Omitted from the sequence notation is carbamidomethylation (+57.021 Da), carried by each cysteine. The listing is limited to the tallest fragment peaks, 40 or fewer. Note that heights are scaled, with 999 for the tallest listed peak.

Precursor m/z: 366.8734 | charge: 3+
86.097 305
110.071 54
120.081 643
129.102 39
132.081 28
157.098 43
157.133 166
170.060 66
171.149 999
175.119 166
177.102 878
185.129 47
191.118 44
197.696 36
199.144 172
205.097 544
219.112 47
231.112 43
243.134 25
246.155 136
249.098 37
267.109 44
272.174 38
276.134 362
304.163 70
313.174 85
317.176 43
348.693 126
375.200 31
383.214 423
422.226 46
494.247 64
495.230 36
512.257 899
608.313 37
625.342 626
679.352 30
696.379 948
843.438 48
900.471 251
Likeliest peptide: VVGFAIEHAR [almost certain, 99%]
Mods: none
Elemental formula: C50H79N15O13
Calculated mass: 1097.5982 Da
Precursor error: +0.2 ppm
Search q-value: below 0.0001
Source protein: Peroxin 8 (SMACR_00126, A0A8S8ZTS5)
Location: 322-331
Taxon: Sordaria macrospora
Assigned peaks:
86.097 imm L/I
110.071 imm H
120.081 imm F
129.102 int. VG-28
157.098 int. VG
157.133 int. AI-28
171.149 a_2
175.119 y_1
177.102 int. GF-28
185.129 int. AI
191.118 int. FA-28
199.144 b_2
205.097 int. GF
219.112 int. FA
243.134 int. IE
246.155 y_2
249.098 int. EH-18
267.109 int. EH
276.134 int. GFA
304.163 int. VGF
313.174 y_5^2+
348.693 y_6^2+
375.200 int. VGFA
383.214 y_3
422.226 y_7^2+
494.247 y_4-18
495.230 y_4-17
512.257 y_4
608.313 y_5-17
625.342 y_5
679.352 y_6-17
696.379 y_6
900.471 y_8

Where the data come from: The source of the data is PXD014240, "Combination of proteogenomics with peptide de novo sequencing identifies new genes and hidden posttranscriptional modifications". Sampled organism(s): Sordaria macrospora. The sample: strain: R19027 (wild type); genotype: wild type; genome: PRJNA391581; material: mycelium; time: 7 days; medium: BMM liquid medium; method: trypsin digestion, pH 8. Digestion protease: trypsin.